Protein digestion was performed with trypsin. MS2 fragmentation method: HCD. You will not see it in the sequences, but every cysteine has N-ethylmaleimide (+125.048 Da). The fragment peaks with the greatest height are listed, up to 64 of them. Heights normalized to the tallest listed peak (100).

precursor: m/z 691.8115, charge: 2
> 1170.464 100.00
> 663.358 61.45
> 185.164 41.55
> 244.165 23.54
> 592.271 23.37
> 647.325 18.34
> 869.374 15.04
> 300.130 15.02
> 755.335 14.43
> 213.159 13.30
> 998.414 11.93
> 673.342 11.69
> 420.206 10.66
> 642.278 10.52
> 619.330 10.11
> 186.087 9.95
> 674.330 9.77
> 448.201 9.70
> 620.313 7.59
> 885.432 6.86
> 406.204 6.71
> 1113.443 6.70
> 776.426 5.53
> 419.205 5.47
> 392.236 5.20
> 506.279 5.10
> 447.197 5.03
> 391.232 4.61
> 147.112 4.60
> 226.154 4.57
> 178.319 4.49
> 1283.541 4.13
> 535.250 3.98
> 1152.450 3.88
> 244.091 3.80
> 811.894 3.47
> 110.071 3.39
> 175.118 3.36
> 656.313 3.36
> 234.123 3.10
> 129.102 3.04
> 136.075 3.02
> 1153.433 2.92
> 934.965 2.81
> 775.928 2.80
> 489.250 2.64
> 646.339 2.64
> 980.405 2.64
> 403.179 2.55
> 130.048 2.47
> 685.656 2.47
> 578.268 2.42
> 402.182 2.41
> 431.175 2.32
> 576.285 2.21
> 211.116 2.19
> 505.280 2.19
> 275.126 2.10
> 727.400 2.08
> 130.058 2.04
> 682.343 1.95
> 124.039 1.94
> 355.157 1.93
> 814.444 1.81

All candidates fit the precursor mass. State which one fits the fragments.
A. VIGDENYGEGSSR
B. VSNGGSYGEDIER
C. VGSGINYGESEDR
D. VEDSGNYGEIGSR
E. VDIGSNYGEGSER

Option A. The b and y ions that match come to 12 for A, 3 for B, 3 for C, 4 for D and 4 for E.

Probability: 0.99
Fragment assignments: [(175.118, "y1"), (406.204, "y4"), (535.250, "y5"), (592.271, "y6"), (755.335, "y7"), (869.374, "y8"), (998.414, "y9"), (1113.443, "y10"), (1170.464, "y11"), (1283.541, "y12"), (642.278, "y12++"), (213.159, "b2"), (980.405, "y9-H2O"), (1152.450, "y11-H2O"), (1153.433, "y11-NH3"), (185.164, "a2"), (244.091, "int EN"), (136.075, "imm Y")]